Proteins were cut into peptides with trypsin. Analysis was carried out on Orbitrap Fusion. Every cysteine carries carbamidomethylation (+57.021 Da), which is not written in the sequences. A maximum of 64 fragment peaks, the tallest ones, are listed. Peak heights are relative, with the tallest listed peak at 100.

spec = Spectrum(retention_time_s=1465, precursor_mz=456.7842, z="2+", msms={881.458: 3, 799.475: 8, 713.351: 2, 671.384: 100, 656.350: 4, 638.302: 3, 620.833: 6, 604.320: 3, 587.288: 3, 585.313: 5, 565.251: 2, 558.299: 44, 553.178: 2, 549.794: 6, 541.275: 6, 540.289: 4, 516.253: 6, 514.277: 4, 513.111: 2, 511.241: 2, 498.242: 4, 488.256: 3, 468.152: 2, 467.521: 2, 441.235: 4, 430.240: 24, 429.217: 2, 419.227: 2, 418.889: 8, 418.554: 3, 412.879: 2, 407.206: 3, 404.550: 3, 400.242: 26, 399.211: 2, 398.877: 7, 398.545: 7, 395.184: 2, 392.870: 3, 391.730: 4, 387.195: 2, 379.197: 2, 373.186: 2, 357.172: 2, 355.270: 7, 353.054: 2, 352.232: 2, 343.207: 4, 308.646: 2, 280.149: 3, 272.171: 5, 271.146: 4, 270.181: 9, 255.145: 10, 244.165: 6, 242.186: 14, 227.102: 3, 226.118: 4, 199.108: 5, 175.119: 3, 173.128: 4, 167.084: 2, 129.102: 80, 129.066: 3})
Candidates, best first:
- IKIQSAPR (99%)
PTMs: none
Elemental formula: C40H73N13O11
Cleavages seen: 7 of 7
Observed mass: 911.554 Da
Order not fixed by the main ion series: none
Identified fragments: 175.12 y1 +R, 272.17 y2 +P, 343.21 y3 +A, 430.24 y4 +S, 558.30 y5 +Q, 671.38 y6 +I, 799.48 y7 +K, 400.24 y7^2, 242.19 b2 +IK, 355.27 b3 +I, 255.15 y2-NH3, 540.29 y5-H2O, 541.28 y5-NH3, 391.73 y7-NH3^2
Further peaks fit a co-eluting peptide: SRGAGSAQPEPQHFQPK, 4+, precursor 456.23. Ions: 244.17 y2, 429.22 b5, 516.25 b6, 587.29 b7, 656.35 y5, 881.46 y7